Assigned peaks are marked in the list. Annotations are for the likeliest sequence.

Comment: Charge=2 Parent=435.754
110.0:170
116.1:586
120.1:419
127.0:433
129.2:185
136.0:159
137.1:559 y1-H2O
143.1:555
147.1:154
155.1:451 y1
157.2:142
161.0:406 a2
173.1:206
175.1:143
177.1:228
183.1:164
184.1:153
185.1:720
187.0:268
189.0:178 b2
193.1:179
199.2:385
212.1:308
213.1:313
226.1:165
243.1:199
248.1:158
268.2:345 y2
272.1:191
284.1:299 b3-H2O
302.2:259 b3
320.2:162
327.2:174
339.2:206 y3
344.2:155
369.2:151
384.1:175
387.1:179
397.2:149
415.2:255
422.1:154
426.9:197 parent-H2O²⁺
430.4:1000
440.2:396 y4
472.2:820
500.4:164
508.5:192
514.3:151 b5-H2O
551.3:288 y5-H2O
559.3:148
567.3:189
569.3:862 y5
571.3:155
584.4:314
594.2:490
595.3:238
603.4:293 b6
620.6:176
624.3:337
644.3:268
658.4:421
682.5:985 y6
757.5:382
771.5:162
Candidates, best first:
- STIETALK[Label:13C(6)15N(2)]	99%
Molecular formula: C31[13C]6H67N7[15N]2O14
Calculated monoisotopic mass: 869.4949 Da
Share of listed intensity explained: 30%
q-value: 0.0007
Source protein: Translational activator of cytochrome c oxidase 1 (TACO1, Q9BSH4)
Protein's organism: Homo sapiens
Neutral mass: 869.493 Da

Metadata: The analysed material came from Homo sapiens. SILAC-labelled HEK293 Flp-In T-REx cells, siRNA knockdown for 72 h, equal lysate amounts mixed, urea lysis, reduction/alkylation, tryptic in-solution digestion; Vanquish Neo UHPLC coupled to Orbitrap Ascend Tribrid. Conditions of this sample: strain: HEK293 Flp-In T-REx; material: whole cell lysate; medium: SILAC DMEM high glucose with 10% dialyzed FBS; time: 72 h after siRNA transfection; silac mix: TRABD siRNA versus non-targeting siRNA. The protease here was trypsin. Fragment spectra were generated by HCD and measured on Orbitrap Ascend. Fragment tolerance: 0.5 m/z.